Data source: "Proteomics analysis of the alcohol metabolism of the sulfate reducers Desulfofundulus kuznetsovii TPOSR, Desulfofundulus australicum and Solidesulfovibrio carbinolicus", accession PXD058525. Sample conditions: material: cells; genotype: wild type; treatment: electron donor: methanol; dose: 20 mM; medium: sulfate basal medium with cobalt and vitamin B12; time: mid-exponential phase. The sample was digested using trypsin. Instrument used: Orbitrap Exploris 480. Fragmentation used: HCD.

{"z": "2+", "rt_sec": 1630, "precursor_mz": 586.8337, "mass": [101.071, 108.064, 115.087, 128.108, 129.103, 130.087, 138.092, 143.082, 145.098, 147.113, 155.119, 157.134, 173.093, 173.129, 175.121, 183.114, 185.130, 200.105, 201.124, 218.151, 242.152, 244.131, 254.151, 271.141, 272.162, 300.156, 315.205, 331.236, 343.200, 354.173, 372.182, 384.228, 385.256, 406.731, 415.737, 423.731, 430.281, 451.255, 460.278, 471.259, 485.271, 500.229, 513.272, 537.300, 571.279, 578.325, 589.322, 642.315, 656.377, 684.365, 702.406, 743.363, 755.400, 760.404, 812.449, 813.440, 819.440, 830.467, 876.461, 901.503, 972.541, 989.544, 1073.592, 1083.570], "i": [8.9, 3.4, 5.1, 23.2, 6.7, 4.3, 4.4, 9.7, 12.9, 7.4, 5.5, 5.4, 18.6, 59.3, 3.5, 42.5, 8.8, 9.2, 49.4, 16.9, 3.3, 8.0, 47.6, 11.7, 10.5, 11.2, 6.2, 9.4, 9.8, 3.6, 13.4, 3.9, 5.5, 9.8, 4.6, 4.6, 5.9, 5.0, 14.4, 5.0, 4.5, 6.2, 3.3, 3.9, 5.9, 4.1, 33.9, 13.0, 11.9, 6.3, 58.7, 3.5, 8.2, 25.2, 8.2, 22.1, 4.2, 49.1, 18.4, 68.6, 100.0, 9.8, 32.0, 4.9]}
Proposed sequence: VTAAQIEEIAK (0.99)
Elemental formula: C51H89N13O18
Intensity explained: 79%
Source protein: Large ribosomal subunit protein uL11 (rplK, A0A4P6HJY7)
Position in protein: 100-110
Neutral mass: 1171.653 Da
Order not shown by the fragments: none
Peaks accounted for:
y1	147.11
y2	218.15
y3	331.24
y4	460.28
y5	589.32
y6	702.41
y7	830.47
y7²⁺	415.74
y8	901.50
y8²⁺	451.26
y9	972.54
y10	1073.59
y10²⁺	537.30
b2	201.12
b3	272.16
b4	343.20
b5	471.26
y1-H2O	129.10
y1-NH3	130.09
y7-H2O	812.45
y7-NH3	813.44
y7-H2O²⁺	406.73
b2-H2O	183.11
b3-H2O	254.15
a2	173.13
a4	315.21
p-NH3²⁺	578.33
AA-CO internal	115.09
AA internal	143.08
TA-CO internal	145.10
IA-CO internal	157.13
TA internal	173.09
IA internal	185.13
AQ internal	200.11
QI internal	242.15
TAA internal	244.13
AAQ internal	271.14
AAQI internal	384.23
imm. Q	101.07